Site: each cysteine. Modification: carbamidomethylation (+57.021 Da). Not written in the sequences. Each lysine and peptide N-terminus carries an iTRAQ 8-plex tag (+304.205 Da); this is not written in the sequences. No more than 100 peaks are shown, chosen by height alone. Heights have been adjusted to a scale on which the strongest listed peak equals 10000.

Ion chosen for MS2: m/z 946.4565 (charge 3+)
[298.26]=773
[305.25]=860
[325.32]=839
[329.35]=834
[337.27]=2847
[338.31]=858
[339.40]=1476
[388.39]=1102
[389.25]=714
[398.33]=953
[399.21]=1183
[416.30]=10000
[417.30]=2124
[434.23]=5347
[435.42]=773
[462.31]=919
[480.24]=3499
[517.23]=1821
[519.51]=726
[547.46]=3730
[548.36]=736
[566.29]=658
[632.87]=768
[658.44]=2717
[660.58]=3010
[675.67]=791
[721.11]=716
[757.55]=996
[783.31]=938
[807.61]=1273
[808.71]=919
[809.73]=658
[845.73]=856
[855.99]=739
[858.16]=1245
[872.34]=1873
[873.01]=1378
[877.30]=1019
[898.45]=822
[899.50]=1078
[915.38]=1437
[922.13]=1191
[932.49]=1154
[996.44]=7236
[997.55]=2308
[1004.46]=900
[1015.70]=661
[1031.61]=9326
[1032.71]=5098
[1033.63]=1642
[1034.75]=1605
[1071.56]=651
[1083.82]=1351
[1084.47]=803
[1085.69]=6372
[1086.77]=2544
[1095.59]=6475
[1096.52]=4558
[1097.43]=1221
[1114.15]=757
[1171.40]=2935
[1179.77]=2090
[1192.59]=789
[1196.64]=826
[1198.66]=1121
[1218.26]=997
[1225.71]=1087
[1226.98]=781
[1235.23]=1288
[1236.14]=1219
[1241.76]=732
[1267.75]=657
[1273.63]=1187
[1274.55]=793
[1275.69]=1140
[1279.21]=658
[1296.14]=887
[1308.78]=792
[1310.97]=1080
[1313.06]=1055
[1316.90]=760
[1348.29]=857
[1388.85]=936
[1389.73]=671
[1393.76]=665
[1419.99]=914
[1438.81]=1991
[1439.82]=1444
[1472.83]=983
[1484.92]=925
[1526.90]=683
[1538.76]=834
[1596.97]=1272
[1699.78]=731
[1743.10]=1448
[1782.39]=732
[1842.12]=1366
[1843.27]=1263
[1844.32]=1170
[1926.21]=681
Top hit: EILFYDRILCDVPCSGDGTM[Oxidation]R, confident, 99%
Elemental formula: C114[13C]7H193N32[15N]O39S3
Calculated monoisotopic mass: 2836.3501 Da
Mass error: -0.8 ppm
Bond coverage: 11 of 20
Measured neutral mass: 2836.348 Da
Stretches of unproven order: Y5-D6, I8-D11, C14-G16, G18-R21
Ion assignments: 298.26: y5 2+ | 305.25: y2-NH3 | 434.23: b1 | 435.42: b1 M+1 | 462.31: y4-H2O | 480.24: y4 | 519.51: a2 | 547.46: b2 | 660.58: b3 | 807.61: b4 | 872.34: b11 2+ | 877.30: y15 2+ | 899.50: y8 | 996.44: y9 | 997.55: y9 M+1 | 1085.69: b6 | 1086.77: b6 M+1 | 1095.59: y10 | 1096.52: y10 M+1 | 1179.77: b17 2+ | 1192.59: y11-H2O | 1241.76: b7 | 1743.10: b11 | 1842.12: b12 | 1843.27: b12 M+1

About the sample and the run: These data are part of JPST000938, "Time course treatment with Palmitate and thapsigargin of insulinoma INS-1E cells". Derived from Rattus rattus. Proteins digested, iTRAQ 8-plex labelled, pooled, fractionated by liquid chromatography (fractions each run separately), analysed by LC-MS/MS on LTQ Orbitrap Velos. Sample conditions: material: INS-1E insulinoma cells; strain: INS-1E. Enzyme: trypsin. Instrument: LTQ Orbitrap Velos; fragmentation: CID. Low-resolution MS/MS; allow 0.5 m/z on fragment masses.